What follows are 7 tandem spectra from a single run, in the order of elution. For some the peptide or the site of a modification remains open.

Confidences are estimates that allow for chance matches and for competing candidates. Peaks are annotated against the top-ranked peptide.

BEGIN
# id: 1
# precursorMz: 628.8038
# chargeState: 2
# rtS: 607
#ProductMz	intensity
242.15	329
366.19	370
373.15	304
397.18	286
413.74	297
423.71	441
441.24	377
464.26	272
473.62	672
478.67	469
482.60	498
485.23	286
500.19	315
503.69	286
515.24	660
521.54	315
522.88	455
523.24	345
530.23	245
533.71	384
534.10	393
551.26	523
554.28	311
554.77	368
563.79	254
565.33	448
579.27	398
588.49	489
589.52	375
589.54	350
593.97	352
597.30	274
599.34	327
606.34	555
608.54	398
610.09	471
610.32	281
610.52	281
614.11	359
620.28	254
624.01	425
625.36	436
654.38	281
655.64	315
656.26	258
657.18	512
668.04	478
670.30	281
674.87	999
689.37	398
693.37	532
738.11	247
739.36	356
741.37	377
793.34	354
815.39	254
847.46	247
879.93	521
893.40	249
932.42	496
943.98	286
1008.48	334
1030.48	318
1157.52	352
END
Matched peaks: y4 at 464.26, y5 at 579.27, y8 at 932.42, y9²⁺ at 515.24, y11 at 1157.52, b8 at 793.34, b8²⁺ at 397.18, b11²⁺ at 554.28, parent-NH3²⁺ at 620.28
Assignment: VGAPTHDDVSKM - 65%

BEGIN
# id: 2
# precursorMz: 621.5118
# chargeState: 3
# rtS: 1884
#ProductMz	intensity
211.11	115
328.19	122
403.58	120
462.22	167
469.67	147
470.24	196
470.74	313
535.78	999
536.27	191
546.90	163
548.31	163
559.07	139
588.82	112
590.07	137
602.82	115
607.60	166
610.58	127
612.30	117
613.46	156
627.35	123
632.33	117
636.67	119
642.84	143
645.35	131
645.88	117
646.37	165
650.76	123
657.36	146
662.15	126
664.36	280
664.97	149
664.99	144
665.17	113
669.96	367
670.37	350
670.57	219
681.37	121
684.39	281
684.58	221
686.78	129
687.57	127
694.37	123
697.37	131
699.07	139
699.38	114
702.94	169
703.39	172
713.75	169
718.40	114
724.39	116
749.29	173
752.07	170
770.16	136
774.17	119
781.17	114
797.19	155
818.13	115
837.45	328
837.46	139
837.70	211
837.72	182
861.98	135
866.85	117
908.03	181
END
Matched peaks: -
Assignment: none found

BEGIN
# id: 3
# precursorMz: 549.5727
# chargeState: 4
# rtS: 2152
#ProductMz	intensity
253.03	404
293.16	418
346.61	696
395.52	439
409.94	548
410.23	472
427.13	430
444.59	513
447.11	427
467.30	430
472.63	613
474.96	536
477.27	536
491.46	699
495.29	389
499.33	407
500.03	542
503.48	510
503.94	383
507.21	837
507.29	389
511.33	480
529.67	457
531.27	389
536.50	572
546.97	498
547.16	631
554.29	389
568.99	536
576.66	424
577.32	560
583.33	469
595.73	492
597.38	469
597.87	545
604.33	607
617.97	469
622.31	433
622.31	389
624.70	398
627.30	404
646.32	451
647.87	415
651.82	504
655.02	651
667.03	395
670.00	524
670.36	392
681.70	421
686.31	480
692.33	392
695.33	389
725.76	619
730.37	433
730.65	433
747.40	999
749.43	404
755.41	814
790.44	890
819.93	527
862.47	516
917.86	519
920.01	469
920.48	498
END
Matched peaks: -
Assignment: unassigned

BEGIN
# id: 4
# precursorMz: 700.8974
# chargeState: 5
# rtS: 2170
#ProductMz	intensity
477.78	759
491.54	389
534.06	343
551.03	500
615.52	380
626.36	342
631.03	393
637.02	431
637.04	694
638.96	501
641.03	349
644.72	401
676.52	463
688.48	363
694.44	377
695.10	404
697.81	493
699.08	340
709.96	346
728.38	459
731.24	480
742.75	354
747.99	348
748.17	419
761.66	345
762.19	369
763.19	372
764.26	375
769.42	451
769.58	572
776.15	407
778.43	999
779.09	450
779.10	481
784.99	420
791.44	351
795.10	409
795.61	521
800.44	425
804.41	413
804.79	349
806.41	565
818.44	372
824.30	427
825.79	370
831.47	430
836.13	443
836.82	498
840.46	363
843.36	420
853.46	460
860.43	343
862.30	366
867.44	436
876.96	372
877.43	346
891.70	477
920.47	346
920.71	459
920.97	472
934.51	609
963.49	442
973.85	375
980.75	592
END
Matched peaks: -
Assignment: none found

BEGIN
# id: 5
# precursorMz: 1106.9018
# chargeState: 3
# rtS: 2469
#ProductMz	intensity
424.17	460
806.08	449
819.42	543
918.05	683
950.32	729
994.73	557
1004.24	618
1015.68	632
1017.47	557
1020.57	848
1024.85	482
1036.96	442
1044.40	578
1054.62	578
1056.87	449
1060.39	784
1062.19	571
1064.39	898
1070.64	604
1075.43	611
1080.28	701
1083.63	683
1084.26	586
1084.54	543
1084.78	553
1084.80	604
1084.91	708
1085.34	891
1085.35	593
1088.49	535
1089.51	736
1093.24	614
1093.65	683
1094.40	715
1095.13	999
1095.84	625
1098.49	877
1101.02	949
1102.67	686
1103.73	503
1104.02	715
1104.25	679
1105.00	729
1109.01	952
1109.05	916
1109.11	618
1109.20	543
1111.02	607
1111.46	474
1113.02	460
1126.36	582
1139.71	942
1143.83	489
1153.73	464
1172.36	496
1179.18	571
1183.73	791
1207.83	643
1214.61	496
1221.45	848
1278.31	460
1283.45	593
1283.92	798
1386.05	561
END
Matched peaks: -
Assignment: unidentified

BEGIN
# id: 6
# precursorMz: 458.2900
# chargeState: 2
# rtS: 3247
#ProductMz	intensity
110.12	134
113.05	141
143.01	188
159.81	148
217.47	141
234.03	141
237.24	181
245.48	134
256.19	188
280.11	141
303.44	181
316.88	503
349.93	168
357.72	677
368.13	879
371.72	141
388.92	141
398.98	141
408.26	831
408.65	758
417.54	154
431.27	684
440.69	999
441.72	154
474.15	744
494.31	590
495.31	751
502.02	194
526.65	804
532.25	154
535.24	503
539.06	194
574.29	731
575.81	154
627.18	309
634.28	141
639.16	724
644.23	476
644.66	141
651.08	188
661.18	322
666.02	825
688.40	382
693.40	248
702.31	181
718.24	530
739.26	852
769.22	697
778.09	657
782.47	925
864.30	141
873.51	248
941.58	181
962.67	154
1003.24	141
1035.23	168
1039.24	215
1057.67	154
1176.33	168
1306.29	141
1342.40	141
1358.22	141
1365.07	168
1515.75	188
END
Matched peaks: -
Assignment: unknown

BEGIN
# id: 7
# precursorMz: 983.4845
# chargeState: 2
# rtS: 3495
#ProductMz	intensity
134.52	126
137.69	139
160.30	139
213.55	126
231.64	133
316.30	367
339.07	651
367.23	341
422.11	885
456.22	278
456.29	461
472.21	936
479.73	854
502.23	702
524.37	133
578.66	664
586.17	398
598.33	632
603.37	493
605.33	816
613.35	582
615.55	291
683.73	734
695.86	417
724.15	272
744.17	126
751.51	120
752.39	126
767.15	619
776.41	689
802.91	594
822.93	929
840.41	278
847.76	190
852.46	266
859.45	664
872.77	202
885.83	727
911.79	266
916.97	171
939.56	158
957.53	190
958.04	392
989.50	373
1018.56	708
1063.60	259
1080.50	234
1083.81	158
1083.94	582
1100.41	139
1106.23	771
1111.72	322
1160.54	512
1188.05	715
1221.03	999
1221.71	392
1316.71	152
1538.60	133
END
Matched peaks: -
Assignment: unassigned

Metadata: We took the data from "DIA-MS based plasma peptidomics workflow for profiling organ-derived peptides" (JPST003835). organism=Mus musculus. Endogenous peptide extraction from mouse plasma (6 µL equivalent) and organs (400 µg equivalent); timsTOF HT LC-MS with DDA and DIA acquisition; some liver DDA runs compare precursor charge ranges 1-5 and 2-5. The sample: material: liver; extract: endogenous peptide extract. Was there a digestion step? No, the peptides were measured without protease treatment. Run on timsTOF HT.